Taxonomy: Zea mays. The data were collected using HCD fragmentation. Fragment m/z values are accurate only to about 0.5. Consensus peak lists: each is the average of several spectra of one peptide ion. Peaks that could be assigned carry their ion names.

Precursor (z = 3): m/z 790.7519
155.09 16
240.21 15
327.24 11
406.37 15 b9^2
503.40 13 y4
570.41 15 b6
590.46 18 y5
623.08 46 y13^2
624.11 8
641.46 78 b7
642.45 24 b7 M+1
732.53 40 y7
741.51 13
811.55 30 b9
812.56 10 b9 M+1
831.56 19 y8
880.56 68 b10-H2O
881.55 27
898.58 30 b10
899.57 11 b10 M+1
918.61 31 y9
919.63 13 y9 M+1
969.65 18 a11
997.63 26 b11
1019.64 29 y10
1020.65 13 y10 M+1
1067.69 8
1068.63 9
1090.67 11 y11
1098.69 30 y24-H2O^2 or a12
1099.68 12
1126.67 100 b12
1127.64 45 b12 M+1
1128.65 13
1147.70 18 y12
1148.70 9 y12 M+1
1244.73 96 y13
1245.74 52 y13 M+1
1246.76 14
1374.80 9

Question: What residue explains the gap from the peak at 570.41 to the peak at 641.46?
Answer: The step is 71.05; alanine (A) has residue mass 71.04 and matches it.

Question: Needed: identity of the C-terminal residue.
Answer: Lysine (K).

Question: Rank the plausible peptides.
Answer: RAGADVAVASVEPGATSVAASWGIK - secure, 99%